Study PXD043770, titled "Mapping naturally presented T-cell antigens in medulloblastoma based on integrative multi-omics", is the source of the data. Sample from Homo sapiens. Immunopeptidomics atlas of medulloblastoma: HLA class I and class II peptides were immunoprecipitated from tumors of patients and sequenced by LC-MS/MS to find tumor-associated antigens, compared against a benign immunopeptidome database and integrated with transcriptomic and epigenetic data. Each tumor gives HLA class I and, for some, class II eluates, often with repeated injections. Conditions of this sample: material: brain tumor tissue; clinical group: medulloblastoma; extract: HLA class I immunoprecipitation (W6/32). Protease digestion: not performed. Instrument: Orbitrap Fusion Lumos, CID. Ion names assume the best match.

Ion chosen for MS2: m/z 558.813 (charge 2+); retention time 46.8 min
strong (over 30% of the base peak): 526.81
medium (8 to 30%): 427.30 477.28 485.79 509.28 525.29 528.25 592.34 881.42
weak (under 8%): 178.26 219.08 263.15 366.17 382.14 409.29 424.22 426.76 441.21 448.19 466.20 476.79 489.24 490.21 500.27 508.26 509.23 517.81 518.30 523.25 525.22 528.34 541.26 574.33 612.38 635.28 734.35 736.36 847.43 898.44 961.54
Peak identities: 366.17 -> y3 +TM(ox)V, 592.34 -> y5 +LL, 525.29 -> b4, 263.15 -> b4++, 426.76 -> b7++ +LLT, 500.27 -> b8++ +M(ox), 528.34 -> y5-CH4SO, 574.33 -> y5-H2O, 508.26 -> b4-NH3, 526.81 -> prec-CH4SO++
Sequence: RRPDLLTM(ox)V - confident
Molecular formula: C47H85N15O14S
Monoisotopic mass: 1115.6121 Da
Matched intensity: 49%
From protein: Astrocytic phosphoprotein PEA-15 (PEA15, Q15121)
Position in protein: 71-79
Species: Homo sapiens
Precursor neutral mass: 1115.611 Da
Residues whose order the peaks leave open: R1-D4